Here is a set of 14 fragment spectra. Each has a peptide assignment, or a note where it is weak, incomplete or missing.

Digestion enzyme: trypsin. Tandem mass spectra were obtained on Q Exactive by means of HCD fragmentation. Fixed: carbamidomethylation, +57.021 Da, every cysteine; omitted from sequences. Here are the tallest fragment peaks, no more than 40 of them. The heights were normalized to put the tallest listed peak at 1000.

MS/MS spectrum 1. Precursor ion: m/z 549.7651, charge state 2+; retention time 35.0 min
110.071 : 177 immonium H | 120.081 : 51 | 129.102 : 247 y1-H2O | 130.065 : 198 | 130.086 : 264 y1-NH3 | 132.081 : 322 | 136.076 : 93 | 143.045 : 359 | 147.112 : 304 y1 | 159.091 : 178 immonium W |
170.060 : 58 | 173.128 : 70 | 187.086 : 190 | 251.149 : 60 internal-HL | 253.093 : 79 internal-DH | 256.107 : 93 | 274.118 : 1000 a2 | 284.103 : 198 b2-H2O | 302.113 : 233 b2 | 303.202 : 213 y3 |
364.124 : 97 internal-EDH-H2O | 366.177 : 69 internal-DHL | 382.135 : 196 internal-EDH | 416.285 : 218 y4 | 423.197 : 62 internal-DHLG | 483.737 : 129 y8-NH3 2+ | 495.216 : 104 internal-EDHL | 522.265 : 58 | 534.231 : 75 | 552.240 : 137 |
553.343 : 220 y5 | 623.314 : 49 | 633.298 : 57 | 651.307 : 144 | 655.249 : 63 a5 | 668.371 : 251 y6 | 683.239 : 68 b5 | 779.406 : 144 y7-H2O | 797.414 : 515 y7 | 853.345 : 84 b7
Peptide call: DWEDHLGVK
Confidence in the match: very high, 99%

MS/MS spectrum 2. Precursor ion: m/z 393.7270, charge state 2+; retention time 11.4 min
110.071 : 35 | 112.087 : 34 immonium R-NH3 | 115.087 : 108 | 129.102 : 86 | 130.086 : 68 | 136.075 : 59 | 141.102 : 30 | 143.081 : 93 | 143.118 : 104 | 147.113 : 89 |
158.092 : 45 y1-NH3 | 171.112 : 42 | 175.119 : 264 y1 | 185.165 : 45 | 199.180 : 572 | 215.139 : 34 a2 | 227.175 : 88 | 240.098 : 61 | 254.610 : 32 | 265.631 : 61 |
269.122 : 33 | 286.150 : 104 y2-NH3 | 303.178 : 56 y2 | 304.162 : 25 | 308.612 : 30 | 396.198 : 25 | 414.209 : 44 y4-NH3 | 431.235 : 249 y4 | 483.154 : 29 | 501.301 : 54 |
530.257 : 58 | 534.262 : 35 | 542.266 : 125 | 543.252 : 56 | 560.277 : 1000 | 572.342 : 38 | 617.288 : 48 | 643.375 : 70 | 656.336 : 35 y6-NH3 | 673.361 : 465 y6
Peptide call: IELGAQR
Confidence in the match: moderate, 80%

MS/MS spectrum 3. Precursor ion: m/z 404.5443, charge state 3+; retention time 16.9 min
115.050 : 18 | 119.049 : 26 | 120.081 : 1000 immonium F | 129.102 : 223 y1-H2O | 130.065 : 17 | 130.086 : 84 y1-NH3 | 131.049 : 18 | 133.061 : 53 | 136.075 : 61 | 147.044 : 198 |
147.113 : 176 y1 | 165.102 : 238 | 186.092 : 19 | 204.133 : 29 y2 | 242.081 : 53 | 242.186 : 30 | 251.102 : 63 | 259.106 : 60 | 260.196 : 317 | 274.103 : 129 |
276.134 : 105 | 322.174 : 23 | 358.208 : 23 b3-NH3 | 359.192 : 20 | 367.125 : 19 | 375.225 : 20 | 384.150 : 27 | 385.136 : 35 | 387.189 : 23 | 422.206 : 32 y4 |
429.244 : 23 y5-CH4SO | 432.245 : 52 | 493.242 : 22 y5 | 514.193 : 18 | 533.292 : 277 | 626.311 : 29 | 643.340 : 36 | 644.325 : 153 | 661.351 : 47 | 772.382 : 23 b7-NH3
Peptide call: VFKDDLAAM[Oxidation]GK selected as M+1
Confidence in the match: low, 50%

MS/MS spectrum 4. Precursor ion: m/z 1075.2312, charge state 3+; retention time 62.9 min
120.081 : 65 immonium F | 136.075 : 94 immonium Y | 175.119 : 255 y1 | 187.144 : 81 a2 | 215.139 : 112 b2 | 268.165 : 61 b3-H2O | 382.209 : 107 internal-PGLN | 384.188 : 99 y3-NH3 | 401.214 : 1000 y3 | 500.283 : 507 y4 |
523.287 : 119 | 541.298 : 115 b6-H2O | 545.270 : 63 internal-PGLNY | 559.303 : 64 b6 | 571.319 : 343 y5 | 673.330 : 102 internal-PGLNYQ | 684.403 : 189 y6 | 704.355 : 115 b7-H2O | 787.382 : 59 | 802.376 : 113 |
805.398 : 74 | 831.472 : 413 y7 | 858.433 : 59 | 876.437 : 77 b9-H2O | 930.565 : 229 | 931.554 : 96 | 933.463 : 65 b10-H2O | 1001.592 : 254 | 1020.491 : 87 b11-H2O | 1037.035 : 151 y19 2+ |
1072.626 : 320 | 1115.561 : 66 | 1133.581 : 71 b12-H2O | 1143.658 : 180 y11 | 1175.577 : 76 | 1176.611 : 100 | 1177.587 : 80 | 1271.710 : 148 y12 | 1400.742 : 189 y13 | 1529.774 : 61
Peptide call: TLATTAYTAGSLPGLNYQEQAAAVFLAVPER
Confidence in the match: high, 90%

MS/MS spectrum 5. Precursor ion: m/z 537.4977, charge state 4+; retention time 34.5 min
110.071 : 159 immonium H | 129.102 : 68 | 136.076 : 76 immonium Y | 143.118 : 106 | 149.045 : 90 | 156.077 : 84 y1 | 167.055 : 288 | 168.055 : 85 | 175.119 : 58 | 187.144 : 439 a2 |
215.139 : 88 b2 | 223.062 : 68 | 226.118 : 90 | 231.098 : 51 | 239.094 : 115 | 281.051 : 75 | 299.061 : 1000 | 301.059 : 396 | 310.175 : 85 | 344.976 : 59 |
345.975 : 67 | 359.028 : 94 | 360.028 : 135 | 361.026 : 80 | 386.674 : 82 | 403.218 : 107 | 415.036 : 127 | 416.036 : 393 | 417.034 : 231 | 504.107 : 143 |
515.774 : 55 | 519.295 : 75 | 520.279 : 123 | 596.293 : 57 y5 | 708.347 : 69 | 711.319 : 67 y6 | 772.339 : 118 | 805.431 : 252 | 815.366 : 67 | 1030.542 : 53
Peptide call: TLASLHYENM[Oxidation]PYDGVHFH
Confidence in the match: low, 50%

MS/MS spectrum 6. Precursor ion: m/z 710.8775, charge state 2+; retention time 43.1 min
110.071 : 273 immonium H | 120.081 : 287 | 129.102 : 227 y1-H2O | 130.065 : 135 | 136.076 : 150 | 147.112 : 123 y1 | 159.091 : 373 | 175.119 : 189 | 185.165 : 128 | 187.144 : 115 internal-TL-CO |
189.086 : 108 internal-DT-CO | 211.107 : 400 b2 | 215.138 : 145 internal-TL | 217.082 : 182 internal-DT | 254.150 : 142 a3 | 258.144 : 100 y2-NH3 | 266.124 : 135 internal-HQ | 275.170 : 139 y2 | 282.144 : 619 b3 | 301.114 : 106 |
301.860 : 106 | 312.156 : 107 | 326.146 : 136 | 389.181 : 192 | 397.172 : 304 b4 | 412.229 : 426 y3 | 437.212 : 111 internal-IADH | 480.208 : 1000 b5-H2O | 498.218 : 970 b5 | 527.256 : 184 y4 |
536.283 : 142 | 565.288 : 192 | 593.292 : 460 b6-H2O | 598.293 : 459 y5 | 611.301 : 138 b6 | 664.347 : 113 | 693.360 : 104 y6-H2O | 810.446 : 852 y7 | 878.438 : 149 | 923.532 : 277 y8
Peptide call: LN[Ammonia-loss]ADTLVIADHQK
Confidence in the match: moderate, 75%

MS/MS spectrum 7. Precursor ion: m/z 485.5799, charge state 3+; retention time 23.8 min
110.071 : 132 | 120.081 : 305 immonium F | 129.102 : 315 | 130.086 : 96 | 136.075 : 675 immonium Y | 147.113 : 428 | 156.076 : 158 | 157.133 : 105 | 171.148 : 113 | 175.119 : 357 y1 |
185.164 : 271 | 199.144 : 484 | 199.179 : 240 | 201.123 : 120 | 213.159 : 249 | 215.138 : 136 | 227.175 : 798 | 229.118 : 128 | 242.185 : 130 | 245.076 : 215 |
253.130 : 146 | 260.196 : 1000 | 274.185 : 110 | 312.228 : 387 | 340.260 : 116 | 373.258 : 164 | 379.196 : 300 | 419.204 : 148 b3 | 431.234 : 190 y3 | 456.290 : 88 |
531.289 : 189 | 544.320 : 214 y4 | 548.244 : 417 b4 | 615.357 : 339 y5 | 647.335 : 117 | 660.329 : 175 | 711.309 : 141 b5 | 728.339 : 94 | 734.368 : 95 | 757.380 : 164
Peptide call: RFDEYQALQQR selected as M+1
Confidence in the match: very high, 99%

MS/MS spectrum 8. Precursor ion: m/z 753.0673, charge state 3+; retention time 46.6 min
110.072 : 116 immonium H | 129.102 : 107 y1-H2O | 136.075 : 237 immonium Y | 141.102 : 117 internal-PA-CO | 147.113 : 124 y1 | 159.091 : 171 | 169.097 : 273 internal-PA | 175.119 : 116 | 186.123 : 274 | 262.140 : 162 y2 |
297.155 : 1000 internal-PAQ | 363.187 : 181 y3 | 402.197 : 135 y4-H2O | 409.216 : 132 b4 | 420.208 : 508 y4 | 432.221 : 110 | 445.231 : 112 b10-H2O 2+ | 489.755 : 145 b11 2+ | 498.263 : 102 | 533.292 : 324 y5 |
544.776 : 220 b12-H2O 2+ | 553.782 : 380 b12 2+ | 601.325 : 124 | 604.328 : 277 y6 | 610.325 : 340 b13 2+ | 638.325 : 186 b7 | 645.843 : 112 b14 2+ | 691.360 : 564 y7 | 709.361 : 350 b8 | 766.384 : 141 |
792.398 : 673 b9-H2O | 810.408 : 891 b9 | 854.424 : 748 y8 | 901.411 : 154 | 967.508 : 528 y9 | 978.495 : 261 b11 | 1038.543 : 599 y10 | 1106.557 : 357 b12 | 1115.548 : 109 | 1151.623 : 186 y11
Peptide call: TAVHGTAATPAQLALYSALGTDK
Confidence in the match: very high, 99%

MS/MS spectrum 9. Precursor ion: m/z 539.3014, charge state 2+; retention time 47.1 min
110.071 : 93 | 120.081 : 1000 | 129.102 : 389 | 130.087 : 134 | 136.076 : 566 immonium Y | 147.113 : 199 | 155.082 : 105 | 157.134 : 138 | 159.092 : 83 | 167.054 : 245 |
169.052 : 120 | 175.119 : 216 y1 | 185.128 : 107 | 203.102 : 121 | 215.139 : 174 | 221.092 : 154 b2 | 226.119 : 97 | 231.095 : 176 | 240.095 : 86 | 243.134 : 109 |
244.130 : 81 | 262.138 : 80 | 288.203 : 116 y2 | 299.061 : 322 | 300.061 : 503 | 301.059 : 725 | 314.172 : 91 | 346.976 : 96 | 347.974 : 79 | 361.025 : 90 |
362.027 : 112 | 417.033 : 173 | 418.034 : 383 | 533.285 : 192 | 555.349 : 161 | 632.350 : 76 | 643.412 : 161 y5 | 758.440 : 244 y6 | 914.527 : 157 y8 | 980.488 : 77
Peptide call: YGVDLIEIR
Confidence in the match: very high, 99%

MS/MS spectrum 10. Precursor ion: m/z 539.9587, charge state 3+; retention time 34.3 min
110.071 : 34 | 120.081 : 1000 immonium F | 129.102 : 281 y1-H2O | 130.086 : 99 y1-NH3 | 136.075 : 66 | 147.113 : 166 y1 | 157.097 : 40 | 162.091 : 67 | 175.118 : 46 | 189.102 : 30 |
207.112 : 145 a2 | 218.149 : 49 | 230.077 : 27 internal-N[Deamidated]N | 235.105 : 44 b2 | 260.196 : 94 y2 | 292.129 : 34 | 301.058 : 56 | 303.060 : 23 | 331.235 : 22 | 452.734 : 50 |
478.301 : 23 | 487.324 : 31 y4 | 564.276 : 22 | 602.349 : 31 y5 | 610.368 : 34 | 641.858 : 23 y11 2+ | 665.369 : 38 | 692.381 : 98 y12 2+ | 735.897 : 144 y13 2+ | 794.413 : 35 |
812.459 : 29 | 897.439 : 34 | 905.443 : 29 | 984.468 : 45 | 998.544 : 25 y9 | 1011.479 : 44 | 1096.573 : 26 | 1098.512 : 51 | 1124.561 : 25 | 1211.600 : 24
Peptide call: FSTQRPEAVN[Deamidated]NLLK
Confidence in the match: high, 95%
Other candidates: FSTQRPEAVNN[Deamidated]LLK - very low, 5%
The fragments leave the site open.

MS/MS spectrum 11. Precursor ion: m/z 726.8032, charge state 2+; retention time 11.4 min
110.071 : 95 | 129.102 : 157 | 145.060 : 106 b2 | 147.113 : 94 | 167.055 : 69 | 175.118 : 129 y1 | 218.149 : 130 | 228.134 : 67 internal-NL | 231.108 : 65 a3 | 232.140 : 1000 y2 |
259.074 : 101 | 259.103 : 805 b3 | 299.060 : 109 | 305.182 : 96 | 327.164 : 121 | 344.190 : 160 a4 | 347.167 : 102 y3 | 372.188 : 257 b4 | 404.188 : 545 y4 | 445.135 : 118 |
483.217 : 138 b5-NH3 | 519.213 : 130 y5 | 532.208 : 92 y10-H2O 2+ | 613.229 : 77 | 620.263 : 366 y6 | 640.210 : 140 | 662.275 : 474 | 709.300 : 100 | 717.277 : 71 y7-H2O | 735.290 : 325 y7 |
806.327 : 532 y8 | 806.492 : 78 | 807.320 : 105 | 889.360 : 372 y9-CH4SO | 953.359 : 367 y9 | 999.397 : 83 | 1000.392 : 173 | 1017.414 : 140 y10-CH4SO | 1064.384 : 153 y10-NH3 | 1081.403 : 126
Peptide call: SGNLQM[Oxidation]ADTDGN[Deamidated]GR
Confidence in the match: very high, 99%

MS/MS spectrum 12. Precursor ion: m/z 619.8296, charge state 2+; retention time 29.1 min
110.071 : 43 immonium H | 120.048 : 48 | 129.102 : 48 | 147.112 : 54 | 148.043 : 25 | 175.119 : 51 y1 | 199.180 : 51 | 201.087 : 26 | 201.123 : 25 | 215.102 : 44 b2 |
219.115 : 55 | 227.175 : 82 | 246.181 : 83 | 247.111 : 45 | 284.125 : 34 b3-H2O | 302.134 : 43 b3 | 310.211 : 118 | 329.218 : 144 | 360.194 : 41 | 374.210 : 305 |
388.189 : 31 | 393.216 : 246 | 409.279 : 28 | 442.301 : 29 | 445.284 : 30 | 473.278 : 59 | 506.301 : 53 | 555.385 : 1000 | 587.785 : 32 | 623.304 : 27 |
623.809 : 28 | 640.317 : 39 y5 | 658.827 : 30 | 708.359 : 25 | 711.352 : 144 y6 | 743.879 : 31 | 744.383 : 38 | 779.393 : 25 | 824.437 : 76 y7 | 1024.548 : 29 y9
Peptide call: VDSLIAEQAHR
Confidence in the match: high, 90%

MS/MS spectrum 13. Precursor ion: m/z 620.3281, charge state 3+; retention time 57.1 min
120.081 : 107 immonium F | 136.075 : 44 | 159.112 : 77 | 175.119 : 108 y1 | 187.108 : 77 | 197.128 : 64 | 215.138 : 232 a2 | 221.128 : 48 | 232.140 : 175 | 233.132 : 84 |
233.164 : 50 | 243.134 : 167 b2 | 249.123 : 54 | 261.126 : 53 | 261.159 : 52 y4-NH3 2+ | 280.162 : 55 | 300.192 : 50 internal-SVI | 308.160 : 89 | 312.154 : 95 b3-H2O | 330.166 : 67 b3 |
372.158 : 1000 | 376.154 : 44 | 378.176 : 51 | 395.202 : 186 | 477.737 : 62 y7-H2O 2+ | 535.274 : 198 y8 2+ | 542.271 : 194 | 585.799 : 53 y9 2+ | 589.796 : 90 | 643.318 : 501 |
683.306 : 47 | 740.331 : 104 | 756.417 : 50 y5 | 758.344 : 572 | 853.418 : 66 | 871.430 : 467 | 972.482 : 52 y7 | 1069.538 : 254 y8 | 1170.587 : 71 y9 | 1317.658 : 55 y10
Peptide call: LESVIFTPTDW[Dioxidation]HLLR
Confidence in the match: high, 85%

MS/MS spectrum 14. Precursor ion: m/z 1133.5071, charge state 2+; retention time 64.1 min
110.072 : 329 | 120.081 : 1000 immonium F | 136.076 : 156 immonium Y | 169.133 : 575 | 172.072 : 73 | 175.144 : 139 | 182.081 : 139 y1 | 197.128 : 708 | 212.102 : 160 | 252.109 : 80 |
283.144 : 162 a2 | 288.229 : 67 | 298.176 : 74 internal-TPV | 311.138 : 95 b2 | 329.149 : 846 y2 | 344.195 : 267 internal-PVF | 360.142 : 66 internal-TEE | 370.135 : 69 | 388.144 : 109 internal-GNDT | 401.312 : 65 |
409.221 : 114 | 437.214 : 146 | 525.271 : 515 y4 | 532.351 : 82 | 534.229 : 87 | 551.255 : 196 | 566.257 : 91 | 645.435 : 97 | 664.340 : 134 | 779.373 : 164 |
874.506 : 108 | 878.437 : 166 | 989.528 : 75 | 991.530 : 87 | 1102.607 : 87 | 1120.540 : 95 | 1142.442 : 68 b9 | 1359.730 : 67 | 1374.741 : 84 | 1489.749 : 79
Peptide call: FYTEEGNWDLVGNDTPVFY
Confidence in the match: high, 90%